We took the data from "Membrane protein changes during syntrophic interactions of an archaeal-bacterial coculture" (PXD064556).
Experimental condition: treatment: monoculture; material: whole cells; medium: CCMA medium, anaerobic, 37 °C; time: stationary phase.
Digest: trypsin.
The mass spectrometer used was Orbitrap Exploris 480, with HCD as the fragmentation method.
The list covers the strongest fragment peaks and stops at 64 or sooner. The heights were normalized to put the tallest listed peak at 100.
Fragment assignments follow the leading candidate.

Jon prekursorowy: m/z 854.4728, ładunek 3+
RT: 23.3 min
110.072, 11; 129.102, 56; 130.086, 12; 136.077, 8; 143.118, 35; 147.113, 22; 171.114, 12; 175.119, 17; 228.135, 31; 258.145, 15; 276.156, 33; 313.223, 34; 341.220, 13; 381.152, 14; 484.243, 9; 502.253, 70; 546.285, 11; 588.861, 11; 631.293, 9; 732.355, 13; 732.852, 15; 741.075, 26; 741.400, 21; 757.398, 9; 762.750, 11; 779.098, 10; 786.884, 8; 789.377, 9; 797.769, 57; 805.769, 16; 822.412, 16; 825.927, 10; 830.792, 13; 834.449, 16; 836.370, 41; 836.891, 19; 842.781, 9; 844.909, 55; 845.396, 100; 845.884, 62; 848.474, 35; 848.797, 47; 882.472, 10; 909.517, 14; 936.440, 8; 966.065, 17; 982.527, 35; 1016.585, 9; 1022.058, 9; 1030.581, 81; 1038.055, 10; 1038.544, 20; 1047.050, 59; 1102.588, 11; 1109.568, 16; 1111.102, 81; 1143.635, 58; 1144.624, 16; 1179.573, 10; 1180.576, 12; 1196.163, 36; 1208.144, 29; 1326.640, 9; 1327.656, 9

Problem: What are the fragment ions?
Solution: y1 +K at 147.113, y2 +E at 276.156, y4 +PE at 502.253, y5 +E at 631.293, y12 2+ at 757.398, y13 2+ +H at 825.927, y14 2+ +I at 882.472, y16 2+ +SL at 982.527, y17 2+ +E at 1047.050, y18 2+ +K at 1111.102, y20 2+ +GI at 1196.163, y20 3+ at 797.769, y21 3+ +V at 830.792, b2 +AV at 171.114, b3 +G at 228.135, b4 +I at 341.220, b11 2+ at 588.861, b16 2+ at 909.517, b17 2+ +I at 966.065, b18 2+ +E at 1030.581, b20 2+ +PE at 1143.635, b21 2+ +E at 1208.144, y1-H2O at 129.102, y1-NH3 at 130.086, y2-H2O at 258.145, y4-H2O at 484.243, y17-H2O 2+ at 1038.055, y17-NH3 2+ at 1038.544, y18-NH3 2+ at 1102.588, b18-NH3 2+ at 1022.058, a2 at 143.118, a4 at 313.223, precursor-H2O 3+ at 848.474, precursor-NH3 3+ at 848.797, imm(H) at 110.072

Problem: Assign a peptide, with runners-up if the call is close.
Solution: AVGIKESLIHKIERNEIEPEEK
Conf.: secure
Could also be: nothing close